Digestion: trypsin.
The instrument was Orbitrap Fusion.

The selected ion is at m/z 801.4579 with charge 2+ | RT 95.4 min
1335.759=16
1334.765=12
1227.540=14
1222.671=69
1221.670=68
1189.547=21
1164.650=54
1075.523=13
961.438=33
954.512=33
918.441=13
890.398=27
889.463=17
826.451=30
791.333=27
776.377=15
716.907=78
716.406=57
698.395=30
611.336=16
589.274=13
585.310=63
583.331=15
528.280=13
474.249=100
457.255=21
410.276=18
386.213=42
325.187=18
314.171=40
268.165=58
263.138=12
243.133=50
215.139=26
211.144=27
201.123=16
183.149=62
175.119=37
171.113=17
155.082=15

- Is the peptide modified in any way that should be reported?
  No modifications to list.

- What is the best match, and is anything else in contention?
  GLPLGPIQQIGAAPNR
Match confidence: confident, 99%

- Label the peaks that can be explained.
  175.119 (y1) | 386.213 (y3) | 457.255 (y4) | 585.310 (y6) | 698.395 (y7) | 826.451 (y8) | 954.512 (y9) | 1164.650 (y11) | 1221.670 (y12) | 611.336 (y12++) | 1334.765 (y13) | 716.406 (y14++) | 171.113 (b2) | 268.165 (b3) | 155.082 (int. GP) | 183.149 (int. LP-CO) | 211.144 (int. LP) | 716.907 (y14++ iso1) | 1222.671 (y12 iso1) | 1335.759 (y13 iso1)

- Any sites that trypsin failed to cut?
  The peptide contains none.